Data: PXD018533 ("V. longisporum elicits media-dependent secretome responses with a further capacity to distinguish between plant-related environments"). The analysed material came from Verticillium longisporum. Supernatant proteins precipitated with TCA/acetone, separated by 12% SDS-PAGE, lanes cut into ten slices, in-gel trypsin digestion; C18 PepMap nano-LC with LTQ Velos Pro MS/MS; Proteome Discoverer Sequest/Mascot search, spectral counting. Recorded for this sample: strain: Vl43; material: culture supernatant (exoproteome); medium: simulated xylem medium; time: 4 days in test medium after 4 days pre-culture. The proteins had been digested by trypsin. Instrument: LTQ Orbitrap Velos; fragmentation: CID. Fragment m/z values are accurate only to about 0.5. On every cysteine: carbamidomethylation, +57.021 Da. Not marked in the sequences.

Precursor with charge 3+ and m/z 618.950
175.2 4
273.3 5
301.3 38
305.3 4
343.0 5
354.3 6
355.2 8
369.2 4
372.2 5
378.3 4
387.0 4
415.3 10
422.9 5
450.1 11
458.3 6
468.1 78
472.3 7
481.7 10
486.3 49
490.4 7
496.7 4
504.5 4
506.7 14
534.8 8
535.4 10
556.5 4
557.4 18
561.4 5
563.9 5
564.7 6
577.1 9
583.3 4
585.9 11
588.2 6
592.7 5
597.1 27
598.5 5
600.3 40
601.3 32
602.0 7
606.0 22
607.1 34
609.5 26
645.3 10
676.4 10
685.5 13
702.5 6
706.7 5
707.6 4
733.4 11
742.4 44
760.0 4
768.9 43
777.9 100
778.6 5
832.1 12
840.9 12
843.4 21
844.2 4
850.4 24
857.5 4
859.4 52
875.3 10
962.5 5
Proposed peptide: HYAASDTEHTGPANLDR
Estimated probability: 0.99
Runners-up: none in contention
PTMs: none
Elemental formula: C77H115N25O29
Bond coverage: 9 of 16
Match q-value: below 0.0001
Measured neutral mass: 1853.828 Da
Order not shown by the fragments: A4-D6, T7-E8, P12-D16
Peak annotations: 777.9 (y15++), 859.4 (y16++), 742.4 (y7 or y14++), 301.3 (b2), 597.1 (y11-H2O++), 606.0 (y11++), 843.4 (y8), 557.4 (b10++), 506.7 (b9++), 685.5 (y6), 832.1 (b16-H2O++), 840.9 (b16++), 733.4 (y14-H2O++), 585.9 (b11++), 645.3 (b6), 875.3 (b8), 415.3 (a4), 577.1 (b11-H2O++), 354.3 (b3-H2O), 372.2 (b3), 175.2 (y1)